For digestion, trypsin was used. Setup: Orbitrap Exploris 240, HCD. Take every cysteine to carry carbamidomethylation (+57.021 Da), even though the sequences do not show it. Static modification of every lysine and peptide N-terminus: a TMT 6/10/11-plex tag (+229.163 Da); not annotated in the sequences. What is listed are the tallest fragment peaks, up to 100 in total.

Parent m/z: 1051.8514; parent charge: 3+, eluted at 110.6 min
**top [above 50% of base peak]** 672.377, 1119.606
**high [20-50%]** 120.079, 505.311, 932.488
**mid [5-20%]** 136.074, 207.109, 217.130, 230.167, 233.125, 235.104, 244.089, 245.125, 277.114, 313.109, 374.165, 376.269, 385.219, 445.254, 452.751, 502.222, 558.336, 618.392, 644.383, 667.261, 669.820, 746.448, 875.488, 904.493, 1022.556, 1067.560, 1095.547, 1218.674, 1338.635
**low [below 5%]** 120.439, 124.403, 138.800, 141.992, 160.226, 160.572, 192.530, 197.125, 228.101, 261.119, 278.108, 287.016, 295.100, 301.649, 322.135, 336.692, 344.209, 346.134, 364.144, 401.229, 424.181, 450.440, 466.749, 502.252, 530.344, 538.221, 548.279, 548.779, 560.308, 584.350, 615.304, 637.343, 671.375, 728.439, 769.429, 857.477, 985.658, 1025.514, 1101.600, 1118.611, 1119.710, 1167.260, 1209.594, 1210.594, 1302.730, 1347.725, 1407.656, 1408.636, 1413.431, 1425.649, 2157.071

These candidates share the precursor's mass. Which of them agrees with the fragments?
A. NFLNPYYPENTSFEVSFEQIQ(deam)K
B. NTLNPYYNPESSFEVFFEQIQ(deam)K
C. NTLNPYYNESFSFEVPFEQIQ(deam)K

C

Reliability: 99%
Identified fragments:
672.38  b(4)
1119.61  y(7)
932.49  b(6)
120.08  immonium F
505.31  y(2)
376.27  y(1)
618.39  y(3)
1095.55  b(7)
558.34  b(3)
230.17  whole tag
136.07  immonium Y
502.22  int PFEQ
746.45  y(4)
445.25  b(2)
217.13  int PF-28
374.17  int PFE
904.49  a(6)
1022.56  y(6)
235.10  int SF
875.49  y(5)
1067.56  a(7)
277.11  int FE
1218.67  y(8)
207.11  int SF-28
244.09  int NE
644.38  a(4)
233.13  int PY-28
667.26  int PYYNE
1338.64  b(9)
245.13  int PF
364.14  int ESF
1210.59  b(8)+i
261.12  int PY
769.43  b(5)
197.13  int VP
538.22  int NPYY
1209.59  b(8)
1407.66  b(10)-18
615.30  int PFEQI
1101.60  y(7)-18
278.11  int YN
1347.73  y(9)
857.48  y(5)-18
530.34  a(3)
560.31  y(7)(2+)
728.44  y(4)-18
344.21  b(1)
322.14  int SFS
346.13  int ESF-18
1408.64  b(10)-17
424.18  int PYY